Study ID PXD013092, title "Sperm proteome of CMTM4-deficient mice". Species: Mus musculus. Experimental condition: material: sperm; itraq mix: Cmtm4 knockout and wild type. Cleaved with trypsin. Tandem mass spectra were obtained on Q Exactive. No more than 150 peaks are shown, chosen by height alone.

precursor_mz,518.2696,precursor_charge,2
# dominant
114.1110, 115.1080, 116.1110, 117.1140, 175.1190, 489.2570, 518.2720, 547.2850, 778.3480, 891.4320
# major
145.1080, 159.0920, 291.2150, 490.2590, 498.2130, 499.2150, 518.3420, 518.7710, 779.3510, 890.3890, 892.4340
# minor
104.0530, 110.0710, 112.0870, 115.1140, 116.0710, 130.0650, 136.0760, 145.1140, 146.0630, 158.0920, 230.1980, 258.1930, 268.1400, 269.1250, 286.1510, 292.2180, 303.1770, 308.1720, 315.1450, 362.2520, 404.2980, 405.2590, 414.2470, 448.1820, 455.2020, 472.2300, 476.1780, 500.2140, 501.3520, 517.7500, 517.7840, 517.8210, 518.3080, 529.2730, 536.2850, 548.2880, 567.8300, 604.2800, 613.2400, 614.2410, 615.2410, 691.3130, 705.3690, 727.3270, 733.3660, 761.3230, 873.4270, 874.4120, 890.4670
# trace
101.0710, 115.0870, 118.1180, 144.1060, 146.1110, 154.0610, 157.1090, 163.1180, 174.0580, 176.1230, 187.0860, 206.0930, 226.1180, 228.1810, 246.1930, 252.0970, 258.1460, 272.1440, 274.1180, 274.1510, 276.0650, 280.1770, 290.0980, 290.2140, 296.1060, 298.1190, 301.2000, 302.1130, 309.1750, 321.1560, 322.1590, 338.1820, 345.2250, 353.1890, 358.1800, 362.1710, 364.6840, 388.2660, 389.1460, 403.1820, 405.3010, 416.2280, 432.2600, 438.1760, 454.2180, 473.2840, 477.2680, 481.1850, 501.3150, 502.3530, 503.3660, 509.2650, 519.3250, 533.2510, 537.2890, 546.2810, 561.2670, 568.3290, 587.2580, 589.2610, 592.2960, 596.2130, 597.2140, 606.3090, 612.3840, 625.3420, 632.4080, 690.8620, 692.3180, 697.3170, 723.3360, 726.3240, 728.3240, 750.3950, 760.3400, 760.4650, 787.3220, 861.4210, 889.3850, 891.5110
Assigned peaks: 175.1190 y1 +R | 303.1770 y2 +Q | 489.2570 y3 +W | 604.2800 y4 +D | 691.3130 y5 +S | 778.3480 y6 +S | 258.1930 b1 +(itraq4)-I | 345.2250 b2 +S | 432.2600 b3 +S | 547.2850 b4 +D | 733.3660 b5 +W | 861.4210 b6 +Q | 157.1090 y1-H2O | 158.0920 y1-NH3 | 286.1510 y2-NH3 | 472.2300 y3-NH3 | 587.2580 y4-NH3 | 760.3400 y6-H2O | 761.3230 y6-NH3 | 414.2470 b3-H2O | 529.2730 b4-H2O | 230.1980 a1 | 705.3690 a5 | 509.2650 precursor-H2O^2 | 518.2720 precursor^2 | 274.1180 int DW-CO | 290.0980 int SSD | 302.1130 int DW | 315.1450 int WQ | 389.1460 int SDW | 476.1780 int SSDW | 101.0710 Imm-Q | 112.0870 Imm-R-NH3 | 159.0920 Imm-W | 145.1080 whole tag | 114.1110 reporter | 115.1080 reporter | 115.1140 reporter | 116.1110 reporter | 117.1140 reporter | 118.1180 reporter isotope | 146.1110 whole tag isotope | 176.1230 y1 isotope | 490.2590 y3 isotope | 518.7710 precursor^2 isotope | 548.2880 b4 isotope | 692.3180 y5 isotope | 779.3510 y6 isotope
Interpretation: (itraq4)-ISSDWQR
Assignment confidence: 99%
Not ruled out: none found
Calculated mass: 1034.5267 Da; Precursor error: -2.0 ppm; Backbone bonds with an ion: 6 of 6; Source protein: Leucine-rich PPR motif-containing protein, mitochondrial (Lrpprc, Q6PB66); Organism: Mus musculus; Order not shown by the fragments: none